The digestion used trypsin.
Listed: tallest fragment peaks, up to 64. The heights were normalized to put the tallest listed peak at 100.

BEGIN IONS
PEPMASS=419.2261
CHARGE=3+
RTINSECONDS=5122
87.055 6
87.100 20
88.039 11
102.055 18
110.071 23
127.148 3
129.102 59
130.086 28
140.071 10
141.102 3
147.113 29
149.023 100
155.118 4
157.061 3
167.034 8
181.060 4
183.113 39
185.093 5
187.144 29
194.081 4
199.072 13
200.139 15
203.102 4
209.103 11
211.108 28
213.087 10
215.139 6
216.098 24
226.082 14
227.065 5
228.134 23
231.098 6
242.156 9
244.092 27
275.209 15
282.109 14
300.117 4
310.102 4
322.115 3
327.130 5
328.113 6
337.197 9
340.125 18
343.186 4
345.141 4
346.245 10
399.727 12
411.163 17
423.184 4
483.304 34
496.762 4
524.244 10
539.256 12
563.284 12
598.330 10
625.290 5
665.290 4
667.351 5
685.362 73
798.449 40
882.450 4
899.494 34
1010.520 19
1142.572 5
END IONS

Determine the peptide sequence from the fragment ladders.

Charge 3+ and m/z 419.2261 put the neutral mass of the precursor at 1254.656 Da.

Beginning at water plus a proton (19.018), read the y ions from the C-terminus:
y1 147.113: +128.095 = K
y2 275.209: +128.096 = K
y3 346.245: +71.036 = A
y4 483.304: +137.059 = H
y5 598.330: +115.026 = D
y6 685.362: +87.032 = S
y7 798.449: +113.087 = L/I
y8 899.494: +101.045 = T
y10 1142.572: +243.078 = perhaps D + Q, or E + N (order unknown)
MH+ minus the last y ion: 113.09 = L/I

These singly charged ions give only part of the sequence: L[gap 243.078]TLSDHAKK. Each L may be isoleucine.

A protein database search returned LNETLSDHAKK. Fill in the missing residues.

243.078 = NE (calculated 243.086)
Calculated mass 1254.657 Da; observed 1254.656 Da.

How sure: near certain
Annotation: y6+ 685.36, y1-H2O+ 129.10, y7+ 798.45, y4+ 483.30, y8+ 899.49, internal TL-CO 187.14, y1+ 147.11, b2-NH3+ 211.11, y1-NH3+ 130.09, internal NE 244.09, internal NE-CO 216.10, b2+ 228.13, Imm-H 110.07, y9-H2O+ 1010.52, Imm-E 102.06, internal SDH 340.13, internal SDHA 411.16, y2+ 275.21, a2+ 200.14, internal NE-H2O 226.08, y10-NH3++ 563.28, y7++ 399.73, internal HA 209.10, Imm-D 88.04, y5+ 598.33, internal ET-H2O 213.09, y3+ 346.25, y4++ 242.16, internal HAK 337.20, Imm-N 87.06, internal ET 231.10, internal TL 215.14, internal NET-H2O 327.13, y10+ 1142.57, y6-H2O+ 667.35, internal ET-CO 203.10, y6++ 343.19, internal NET 345.14, internal SDH-H2O 322.12